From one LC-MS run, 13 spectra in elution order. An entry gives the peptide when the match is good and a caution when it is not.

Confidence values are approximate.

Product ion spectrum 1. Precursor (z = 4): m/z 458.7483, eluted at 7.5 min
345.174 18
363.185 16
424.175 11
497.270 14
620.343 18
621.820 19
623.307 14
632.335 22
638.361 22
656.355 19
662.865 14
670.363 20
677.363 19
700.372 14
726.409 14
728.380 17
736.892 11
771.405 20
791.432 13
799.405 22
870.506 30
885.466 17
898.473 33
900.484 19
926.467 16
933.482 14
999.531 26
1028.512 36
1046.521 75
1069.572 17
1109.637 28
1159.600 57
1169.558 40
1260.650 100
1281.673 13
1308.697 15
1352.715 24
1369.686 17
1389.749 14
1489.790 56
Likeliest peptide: QTITKTINREGGAVESK
Confidence: 90%
Competing matches: none
Theoretical neutral mass: 1830.9799 Da | Explained intensity: 50%
Fragment ions: 345.17 = y3-H2O, 363.19 = y3, 497.27 = y14^3, 621.82 = y12-H2O^2, 656.36 = b6-NH3, 677.36 = b13-NH3^2, 726.41 = b14-H2O^2, 736.89 = y14-NH3^2, 1028.51 = y10-H2O, 1046.52 = y10, 1159.60 = y11, 1260.65 = y12, 1281.67 = b12-H2O, 1352.72 = b13-H2O, 1489.79 = y14

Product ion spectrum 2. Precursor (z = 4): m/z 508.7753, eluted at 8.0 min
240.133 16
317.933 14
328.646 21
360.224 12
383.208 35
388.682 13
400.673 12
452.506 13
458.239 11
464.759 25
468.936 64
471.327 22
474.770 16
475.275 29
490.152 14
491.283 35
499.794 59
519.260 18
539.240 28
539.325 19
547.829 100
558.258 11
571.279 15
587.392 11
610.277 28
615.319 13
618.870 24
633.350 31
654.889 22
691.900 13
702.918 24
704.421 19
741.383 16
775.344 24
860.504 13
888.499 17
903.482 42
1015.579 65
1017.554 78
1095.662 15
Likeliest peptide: SETAPAAPAAAPPAEKTPVKK
Confidence: 60%
Competing matches: none
Fragment ions: 240.13 = int. APA, 468.94 = y14^3, 471.33 = y4, 539.24 = b6-H2O, 539.33 = y10-NH3^2, 547.83 = y10^2, 610.28 = b7-H2O, 618.87 = y12^2, 702.92 = y14^2

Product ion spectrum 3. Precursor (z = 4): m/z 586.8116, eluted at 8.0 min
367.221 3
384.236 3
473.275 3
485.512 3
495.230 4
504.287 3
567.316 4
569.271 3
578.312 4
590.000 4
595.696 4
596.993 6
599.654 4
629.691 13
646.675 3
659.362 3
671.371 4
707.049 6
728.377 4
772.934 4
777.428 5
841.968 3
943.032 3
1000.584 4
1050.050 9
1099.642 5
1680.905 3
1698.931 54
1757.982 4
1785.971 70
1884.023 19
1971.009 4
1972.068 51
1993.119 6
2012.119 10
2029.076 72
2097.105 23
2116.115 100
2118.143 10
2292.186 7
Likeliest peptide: EVSGSVSPGTKSEVHTSKLVTSK
Confidence: 90%
Competing matches: none
Theoretical neutral mass: 2343.2282 Da | Explained intensity: 69%
Fragment ions: 367.22 = y10^3, 772.93 = y14^2, 943.03 = y18^2, 1000.58 = y9, 1050.05 = y21-NH3^2, 1099.64 = y10, 1680.91 = y16-H2O, 1698.93 = y16, 1785.97 = y17, 1972.07 = y19, 2029.08 = y20, 2116.12 = y21

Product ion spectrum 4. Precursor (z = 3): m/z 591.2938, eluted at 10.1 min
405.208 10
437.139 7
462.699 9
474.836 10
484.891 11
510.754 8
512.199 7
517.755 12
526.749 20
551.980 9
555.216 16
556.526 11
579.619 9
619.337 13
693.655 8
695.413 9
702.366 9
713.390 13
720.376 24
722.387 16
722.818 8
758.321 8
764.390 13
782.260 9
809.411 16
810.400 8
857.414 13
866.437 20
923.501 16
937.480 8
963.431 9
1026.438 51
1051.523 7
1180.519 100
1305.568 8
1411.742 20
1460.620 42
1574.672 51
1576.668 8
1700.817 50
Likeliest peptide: YTRISTSGGETEETLK
Confidence: 90%
Competing matches: none
Theoretical neutral mass: 1770.8636 Da | Explained intensity: 20%
Fragment ions: 405.21 = b7^2, 517.76 = b10-H2O^2, 526.75 = b10^2, 619.34 = y5, 702.37 = y6-H2O, 720.38 = y6, 722.39 = b6, 809.41 = b7, 866.44 = b8

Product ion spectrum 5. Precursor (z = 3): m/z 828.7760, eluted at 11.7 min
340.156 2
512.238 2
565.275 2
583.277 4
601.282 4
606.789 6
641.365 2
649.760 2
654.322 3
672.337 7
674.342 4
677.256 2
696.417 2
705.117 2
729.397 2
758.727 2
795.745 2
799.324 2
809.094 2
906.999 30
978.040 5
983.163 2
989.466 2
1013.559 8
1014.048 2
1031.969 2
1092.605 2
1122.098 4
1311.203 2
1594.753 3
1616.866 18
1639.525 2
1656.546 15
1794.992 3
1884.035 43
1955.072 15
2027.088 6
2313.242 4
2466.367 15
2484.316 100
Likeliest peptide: ATAGGTAAAPVPPASAPKGAQAPTKAPQ
Confidence: 90%
Competing matches: none
Theoretical neutral mass: 2483.3132 Da | Explained intensity: 73%
Fragment ions: 340.16 = b5-H2O, 512.24 = b7-H2O, 583.28 = b8-H2O, 641.37 = y6, 654.32 = b9-H2O, 672.34 = b9, 907.00 = y19^2, 978.04 = y21^2, 1013.56 = y22^2, 1092.61 = y24^2, 1616.87 = y17, 1794.99 = y19-H2O, 1884.04 = y20, 1955.07 = y21, 2484.32 = parent

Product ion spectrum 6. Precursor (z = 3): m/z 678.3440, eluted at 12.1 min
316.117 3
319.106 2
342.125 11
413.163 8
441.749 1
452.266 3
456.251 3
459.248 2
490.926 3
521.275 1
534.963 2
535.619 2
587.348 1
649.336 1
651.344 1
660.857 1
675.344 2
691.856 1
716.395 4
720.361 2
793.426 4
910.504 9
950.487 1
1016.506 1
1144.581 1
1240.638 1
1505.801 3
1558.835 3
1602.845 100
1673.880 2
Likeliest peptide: (+42.01)-SETAPPAPAASTPPEKPSAGK
Confidence: 90%
Competing matches: none
Theoretical neutral mass: 2032.0113 Da | Explained intensity: 81%
Fragment ions: 342.13 = b3-H2O, 413.16 = b4-H2O, 459.25 = y5, 587.35 = y6, 716.40 = y7, 793.43 = y17-NH3^2, 910.50 = y9, 1240.64 = y13, 1505.80 = y16, 1602.85 = y17, 1673.88 = y18

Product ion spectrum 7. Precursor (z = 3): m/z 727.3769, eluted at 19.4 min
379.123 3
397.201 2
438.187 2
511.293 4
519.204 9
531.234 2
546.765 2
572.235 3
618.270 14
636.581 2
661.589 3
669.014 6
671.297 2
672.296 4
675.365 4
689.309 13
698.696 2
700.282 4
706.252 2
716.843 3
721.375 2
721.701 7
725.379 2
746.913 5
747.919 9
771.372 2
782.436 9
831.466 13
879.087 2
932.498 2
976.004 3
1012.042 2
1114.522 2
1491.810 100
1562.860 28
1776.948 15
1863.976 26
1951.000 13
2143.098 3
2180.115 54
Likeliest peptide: SAASSDVAPPETDISKLPPAAR
Confidence: 90%
Competing matches: none
Theoretical neutral mass: 2179.1121 Da | Explained intensity: 80%
Fragment ions: 511.29 = y5, 519.20 = b6, 618.27 = b7, 671.30 = b8-H2O, 689.31 = b8, 721.38 = parent-H2O^3, 721.70 = parent-NH3^3, 831.47 = y16^2, 932.50 = y18^2, 976.00 = y19^2, 1491.81 = y14, 1562.86 = y15, 1776.95 = y17, 1863.98 = y18, 1951.00 = y19, 2180.12 = parent

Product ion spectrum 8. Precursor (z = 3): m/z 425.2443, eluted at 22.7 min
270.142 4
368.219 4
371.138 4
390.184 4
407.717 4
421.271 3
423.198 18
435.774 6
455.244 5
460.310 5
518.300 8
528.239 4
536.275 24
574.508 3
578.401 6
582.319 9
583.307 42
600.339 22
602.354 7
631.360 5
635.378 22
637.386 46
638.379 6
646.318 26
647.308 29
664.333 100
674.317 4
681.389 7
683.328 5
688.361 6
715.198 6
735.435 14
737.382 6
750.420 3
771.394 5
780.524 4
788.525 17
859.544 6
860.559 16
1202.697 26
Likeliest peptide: ADDLASKIVTLK
Confidence: 90%
Competing matches: none
Theoretical neutral mass: 1272.7289 Da | Explained intensity: 12%
Fragment ions: 407.72 = b8^2, 421.27 = y8-H2O^2, 460.31 = y4, 683.33 = b7-H2O, 788.53 = y7, 859.54 = y8, 1202.70 = y11

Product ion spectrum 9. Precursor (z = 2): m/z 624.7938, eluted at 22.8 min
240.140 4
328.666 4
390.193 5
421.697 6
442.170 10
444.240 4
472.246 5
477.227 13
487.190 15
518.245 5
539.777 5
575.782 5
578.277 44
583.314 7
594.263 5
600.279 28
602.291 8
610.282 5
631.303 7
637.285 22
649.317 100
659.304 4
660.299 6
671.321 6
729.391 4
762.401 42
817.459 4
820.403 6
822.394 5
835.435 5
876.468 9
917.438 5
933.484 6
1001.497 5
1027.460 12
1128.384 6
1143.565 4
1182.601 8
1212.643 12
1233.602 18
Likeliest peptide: (-17.03)-QGFGNIATSADGK
Confidence: 90%
Competing matches: none
Theoretical neutral mass: 1247.5782 Da | Explained intensity: 58%
Fragment ions: 390.19 = y4, 477.23 = y5, 487.19 = b5, 578.28 = y6, 600.28 = b6, 631.30 = y7-H2O, 649.32 = y7, 671.32 = b7, 762.40 = y8, 1027.46 = b11-H2O

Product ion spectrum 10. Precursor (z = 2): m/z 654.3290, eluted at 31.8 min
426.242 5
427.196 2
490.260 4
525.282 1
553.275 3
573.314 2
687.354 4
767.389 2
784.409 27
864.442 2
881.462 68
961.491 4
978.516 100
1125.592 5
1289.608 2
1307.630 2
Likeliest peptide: (-17.03)-QAFPPPNFPGPR
Confidence: 99%
Competing matches: none
Theoretical neutral mass: 1306.6459 Da | Explained intensity: 96%
Fragment ions: 426.24 = y4, 427.20 = b4, 553.28 = int. PPPNF, 573.31 = y5, 687.35 = y6, 767.39 = y7-NH3, 784.41 = y7, 864.44 = y8-NH3, 881.46 = y8, 961.49 = y9-NH3, 978.52 = y9, 1125.59 = y10

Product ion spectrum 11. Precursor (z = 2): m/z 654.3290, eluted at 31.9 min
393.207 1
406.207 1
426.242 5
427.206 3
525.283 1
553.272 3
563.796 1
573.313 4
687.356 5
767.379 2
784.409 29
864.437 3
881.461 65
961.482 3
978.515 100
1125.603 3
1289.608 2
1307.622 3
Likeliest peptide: (-17.03)-QAFPPPNFPGPR
Confidence: 99%
Competing matches: none
Theoretical neutral mass: 1306.6459 Da | Explained intensity: 94%
Fragment ions: 406.21 = int. PPPN, 426.24 = y4, 553.27 = int. PPPNF, 573.31 = y5, 687.36 = y6, 767.38 = y7-NH3, 784.41 = y7, 864.44 = y8-NH3, 881.46 = y8, 961.48 = y9-NH3, 978.52 = y9

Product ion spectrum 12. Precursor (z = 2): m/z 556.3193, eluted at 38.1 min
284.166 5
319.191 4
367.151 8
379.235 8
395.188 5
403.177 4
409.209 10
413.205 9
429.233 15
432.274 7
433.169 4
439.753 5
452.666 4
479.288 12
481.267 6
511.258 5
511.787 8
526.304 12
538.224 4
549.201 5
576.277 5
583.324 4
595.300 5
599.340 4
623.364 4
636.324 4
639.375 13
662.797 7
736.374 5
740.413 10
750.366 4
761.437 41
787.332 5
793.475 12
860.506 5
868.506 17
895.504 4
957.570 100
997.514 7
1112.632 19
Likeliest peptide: no peptide assigned

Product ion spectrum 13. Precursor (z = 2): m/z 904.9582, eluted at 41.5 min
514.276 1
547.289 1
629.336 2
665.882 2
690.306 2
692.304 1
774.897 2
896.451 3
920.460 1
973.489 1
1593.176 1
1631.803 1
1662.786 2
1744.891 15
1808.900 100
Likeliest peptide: IM(+15.99)GGSLDAKGSFPWQAK
Confidence: 90%
Competing matches: none
Theoretical neutral mass: 1807.8927 Da | Explained intensity: 82%
Fragment ions: 514.28 = y4-H2O, 629.34 = y5, 690.31 = b7, 774.90 = y15^2, 920.46 = y8, 1631.80 = y16-CH4SO, 1662.79 = b16, 1808.90 = parent

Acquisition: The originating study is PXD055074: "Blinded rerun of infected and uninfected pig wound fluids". Taxonomy: Sus scrofa domesticus. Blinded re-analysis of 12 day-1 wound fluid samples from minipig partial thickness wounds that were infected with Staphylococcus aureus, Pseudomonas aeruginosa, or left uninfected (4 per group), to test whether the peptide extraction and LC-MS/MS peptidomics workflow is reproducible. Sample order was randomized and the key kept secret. Recorded for this sample: material: wound fluid from dressing; time: 24 hours post infection (day 1); extract: endogenous peptides (30 kDa filtrate). Digestion: trypsin. What were the spectra measured on? timsTOF HT.